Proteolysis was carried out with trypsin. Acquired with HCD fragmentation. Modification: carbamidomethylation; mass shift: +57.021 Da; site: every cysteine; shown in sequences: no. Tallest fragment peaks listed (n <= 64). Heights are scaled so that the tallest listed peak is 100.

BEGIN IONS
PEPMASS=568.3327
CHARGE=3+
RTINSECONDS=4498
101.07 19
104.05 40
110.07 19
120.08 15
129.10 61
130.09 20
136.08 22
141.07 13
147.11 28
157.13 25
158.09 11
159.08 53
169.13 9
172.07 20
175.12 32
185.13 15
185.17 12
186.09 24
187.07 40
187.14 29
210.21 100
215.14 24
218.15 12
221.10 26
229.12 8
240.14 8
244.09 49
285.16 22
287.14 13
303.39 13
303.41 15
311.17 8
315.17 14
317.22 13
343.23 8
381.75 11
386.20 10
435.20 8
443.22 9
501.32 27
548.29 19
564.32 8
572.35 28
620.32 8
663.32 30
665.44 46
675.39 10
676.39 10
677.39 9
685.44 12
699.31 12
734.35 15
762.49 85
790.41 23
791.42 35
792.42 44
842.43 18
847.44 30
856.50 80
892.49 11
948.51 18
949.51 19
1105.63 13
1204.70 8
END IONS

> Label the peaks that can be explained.
147.11 y1 +K, 343.23 y3 +PV, 665.44 y6 +PPK, 762.49 y7 +P, 381.75 y7^2, 1105.63 y10 +EDV, 1204.70 y11 +V, 215.14 b2 +IT, 842.43 b8, 129.10 y1-H2O, 130.09 y1-NH3, 187.14 a2, 101.07 imm. Q

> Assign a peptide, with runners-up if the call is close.
ITGQVVEDVPPPKPVK 99%

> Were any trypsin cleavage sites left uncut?
None.

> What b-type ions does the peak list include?
b2 and b8.

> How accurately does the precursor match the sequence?
The mass error is +5.7 ppm, as the calculated m/z is 568.3295.

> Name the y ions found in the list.
y1, y3, y6, y7, y10 and y11.